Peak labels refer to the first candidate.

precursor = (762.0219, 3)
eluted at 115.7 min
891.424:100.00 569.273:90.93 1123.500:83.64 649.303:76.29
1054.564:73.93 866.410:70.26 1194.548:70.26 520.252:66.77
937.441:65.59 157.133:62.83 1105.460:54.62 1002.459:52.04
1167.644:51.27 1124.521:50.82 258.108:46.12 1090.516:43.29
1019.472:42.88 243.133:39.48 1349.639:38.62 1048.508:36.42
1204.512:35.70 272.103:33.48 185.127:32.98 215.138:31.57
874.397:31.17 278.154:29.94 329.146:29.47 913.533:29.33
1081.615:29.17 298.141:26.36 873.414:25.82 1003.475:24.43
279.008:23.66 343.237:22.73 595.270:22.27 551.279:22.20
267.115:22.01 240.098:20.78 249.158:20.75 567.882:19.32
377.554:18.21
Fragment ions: {"y2 +MK": 278.154, "y4 +NQ": 520.252, "y5 +E": 649.303, "y7 +EL": 891.424, "y8 +Q": 1019.472, "y9 +A": 1090.516, "b2 +C[+39.9949]K": 272.103, "b5 +PSL": 569.273, "b8 +PAE": 866.410, "b9 +A": 937.441, "b11 +EG": 1123.500, "b12 +A": 1194.548, "y7-H2O": 873.414, "y7-NH3": 874.397, "y8-NH3": 1002.459, "internal EL-CO": 215.138, "internal QE-H2O": 240.098, "internal EL": 243.133, "internal QE": 258.108, "internal PAE": 298.141, "internal AQE": 329.146}
Shortlist:
  C[+39.9949]KPSLPAEAEGAAQELENQMK [75%]
Precursor neutral mass: 2283.044 Da

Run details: Taxon: Homo sapiens. Experimental condition: material: retinal pigment epithelium, organelle-enriched fraction; clinical group: early AMD (Minnesota Grading System stage 2). Proteolysis was carried out with trypsin. Spectra from Orbitrap Fusion Lumos.